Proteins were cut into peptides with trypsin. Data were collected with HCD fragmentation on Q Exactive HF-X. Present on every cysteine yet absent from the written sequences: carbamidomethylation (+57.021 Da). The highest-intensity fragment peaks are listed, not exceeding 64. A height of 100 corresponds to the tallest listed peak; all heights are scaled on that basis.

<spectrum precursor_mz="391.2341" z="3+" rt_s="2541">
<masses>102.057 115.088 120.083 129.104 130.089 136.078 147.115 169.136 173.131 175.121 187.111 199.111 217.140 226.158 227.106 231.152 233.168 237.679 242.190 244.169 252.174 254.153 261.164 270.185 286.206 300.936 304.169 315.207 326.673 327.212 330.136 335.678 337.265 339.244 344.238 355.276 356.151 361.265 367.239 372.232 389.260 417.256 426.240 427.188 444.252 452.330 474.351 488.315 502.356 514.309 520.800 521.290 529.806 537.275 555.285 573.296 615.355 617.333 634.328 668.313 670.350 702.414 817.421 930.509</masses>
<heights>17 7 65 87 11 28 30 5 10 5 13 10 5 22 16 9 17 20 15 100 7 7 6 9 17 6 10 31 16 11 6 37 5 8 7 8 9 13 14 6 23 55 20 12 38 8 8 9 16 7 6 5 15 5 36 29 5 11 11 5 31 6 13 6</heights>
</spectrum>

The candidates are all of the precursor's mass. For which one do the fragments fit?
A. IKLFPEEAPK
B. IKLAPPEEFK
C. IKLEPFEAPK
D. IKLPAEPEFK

A fits best.

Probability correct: 99%
Peak annotations:
102.06  immonium E
120.08  immonium F
129.10  y1-H2O
130.09  y1-NH3
147.12  y1
169.14  b3-H2O++
199.11  int PE-CO
226.16  y2-H2O
227.11  int PE
233.17  int LF-CO
242.19  b2
244.17  y2
261.16  int LF
315.21  y3
326.67  y6-H2O++
330.14  int EEA
335.68  y6++
337.27  b3-H2O
355.28  b3
356.15  int PEE
389.26  int KLF
426.24  y4-H2O
427.19  int PEEA
444.25  y4
520.80  y9-H2O++
521.29  y9-NH3++
529.81  y9++
555.29  y5-H2O
573.30  y5
670.35  y6
817.42  y7
930.51  y8